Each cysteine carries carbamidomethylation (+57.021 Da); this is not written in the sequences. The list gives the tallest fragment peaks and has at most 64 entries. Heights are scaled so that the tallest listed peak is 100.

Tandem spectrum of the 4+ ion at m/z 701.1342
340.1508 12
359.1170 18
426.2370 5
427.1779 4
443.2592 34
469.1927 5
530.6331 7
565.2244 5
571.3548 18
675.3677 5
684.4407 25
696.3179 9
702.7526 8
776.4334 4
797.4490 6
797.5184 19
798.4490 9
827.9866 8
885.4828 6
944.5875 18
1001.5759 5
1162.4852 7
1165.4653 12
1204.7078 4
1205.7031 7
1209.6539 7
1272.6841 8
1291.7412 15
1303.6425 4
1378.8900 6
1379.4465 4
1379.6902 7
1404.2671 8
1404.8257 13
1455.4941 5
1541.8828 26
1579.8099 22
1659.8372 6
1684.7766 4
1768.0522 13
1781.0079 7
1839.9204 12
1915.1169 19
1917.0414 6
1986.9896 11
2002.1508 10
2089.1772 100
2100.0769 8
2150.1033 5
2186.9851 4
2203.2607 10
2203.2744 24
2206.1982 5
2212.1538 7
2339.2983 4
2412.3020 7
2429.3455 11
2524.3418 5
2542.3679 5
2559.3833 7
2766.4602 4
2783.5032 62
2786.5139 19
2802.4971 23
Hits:
1) QLDENISSFLLHLSPYFLLKPAQK: 99%
PTMs: none
Calculated mass: 2800.5164 Da
Precursor error: -3.1 ppm
Intensity explained: 57%
Cleavages seen: 14 of 23
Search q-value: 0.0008
Protein: HEAT repeat-containing protein 1 (Heatr1, G3X9B1)
Taxon: Mus musculus
Measured neutral mass: 2800.508 Da
Fragment assignments: b3-NH3 at 340.1508, int DEN at 359.1170, y4-NH3 at 426.2370, y4 at 443.2592, b4-NH3 at 469.1927, y5 at 571.3548, y6 at 684.4407, b6-NH3 at 696.3179, y7 at 797.5184, y14 2+ at 827.9866, y8 at 944.5875, y17 2+ at 1001.5759, y10 at 1204.7078, y10 iso1 at 1205.7031, y11 at 1291.7412, b12-H2O at 1379.6902, y12 at 1404.8257, y13 at 1541.8828, b14-H2O at 1579.8099, y15 at 1768.0522, b16-H2O at 1839.9204, y16 at 1915.1169, b17-H2O at 1986.9896, y17 at 2002.1508, y18 at 2089.1772, b18-H2O at 2100.0769, y22-H2O at 2542.3679

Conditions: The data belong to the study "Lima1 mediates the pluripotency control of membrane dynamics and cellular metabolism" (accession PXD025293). Sampled organism(s): Mus musculus. Experimental condition: treatment: proximity-dependent biotinylation of Lima1 interactors; extract: anti-biotin antibody enrichment of biotinylated peptides. The digesting enzyme was trypsin. MS/MS acquired on timsTOF Pro. Fragment peaks have been charge-reduced to 1+ wherever their charge could be determined.